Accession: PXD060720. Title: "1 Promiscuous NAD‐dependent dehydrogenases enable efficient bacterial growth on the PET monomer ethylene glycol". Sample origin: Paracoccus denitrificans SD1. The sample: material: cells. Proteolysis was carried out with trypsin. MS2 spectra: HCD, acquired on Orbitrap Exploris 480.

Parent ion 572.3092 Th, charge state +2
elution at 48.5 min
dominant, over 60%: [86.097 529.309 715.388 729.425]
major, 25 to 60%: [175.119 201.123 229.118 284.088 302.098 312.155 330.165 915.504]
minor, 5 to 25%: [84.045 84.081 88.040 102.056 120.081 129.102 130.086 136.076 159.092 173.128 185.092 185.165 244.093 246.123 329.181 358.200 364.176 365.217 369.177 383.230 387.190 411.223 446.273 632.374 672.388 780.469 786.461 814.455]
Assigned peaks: 175.119 y1 +R | 529.309 y5 | 715.388 y6 +W | 358.200 y6^2 | 814.455 y7 +V | 915.504 y8 +T | 229.118 b2 +VE | 330.165 b3 +T | 312.155 b3-H2O | 411.223 b4-H2O | 201.123 a2 | 84.045 imm E-H2O | 102.056 imm E | 159.092 imm W
Sequence: VETVWPVSAR, probability 0.99
Modifications: none
Precursor error: -4.0 ppm
Intensity explained: 51%
Bond coverage: 5 of 9
Protein: 3-hydroxy-D-aspartate aldolase (bhcC, A1B8Z1)
Residues: 374-383
Order not shown by the fragments: V1-E2, P6-A9